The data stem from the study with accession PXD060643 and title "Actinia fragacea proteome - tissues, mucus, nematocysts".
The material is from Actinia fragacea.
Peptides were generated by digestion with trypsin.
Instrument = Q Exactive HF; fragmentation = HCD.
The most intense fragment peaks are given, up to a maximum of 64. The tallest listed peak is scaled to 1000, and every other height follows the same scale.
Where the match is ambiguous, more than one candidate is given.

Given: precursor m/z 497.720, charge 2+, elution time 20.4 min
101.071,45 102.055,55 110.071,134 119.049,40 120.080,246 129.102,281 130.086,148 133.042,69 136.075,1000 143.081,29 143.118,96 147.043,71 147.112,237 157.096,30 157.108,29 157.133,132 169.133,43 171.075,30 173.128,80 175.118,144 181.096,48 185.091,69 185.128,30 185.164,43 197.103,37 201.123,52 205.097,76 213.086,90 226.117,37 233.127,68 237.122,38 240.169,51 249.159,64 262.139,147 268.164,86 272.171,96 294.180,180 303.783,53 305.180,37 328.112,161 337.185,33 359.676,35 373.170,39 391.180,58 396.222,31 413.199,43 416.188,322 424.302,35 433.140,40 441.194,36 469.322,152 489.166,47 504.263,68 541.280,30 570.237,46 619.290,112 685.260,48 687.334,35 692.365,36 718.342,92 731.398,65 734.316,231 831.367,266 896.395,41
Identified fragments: y1 +K at 147.112, y2 +D at 262.139, y3 +E at 391.180, y4 +I at 504.263, y5 +D at 619.290, y6 +D at 734.316, y7 +P at 831.367, y7^2 at 416.188, y1-H2O at 129.102, y1-NH3 at 130.086, y3-H2O at 373.170, a2 at 233.127, internal-PD-CO at 185.091, internal-PD at 213.086, internal-PDD at 328.112, internal-PDDI at 441.194, internal-PDDIE at 570.237, internal-PDDIED at 685.260, Imm-E at 102.055, Imm-Y at 136.075
First choice: YPDDIEDK
Match confidence: 99%
Mods: none
Chemical formula: C43H63N9O18
Calculated monoisotopic mass: 993.4291 Da
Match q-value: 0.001
Observed mass: 993.425 Da
Stretches of unproven order: none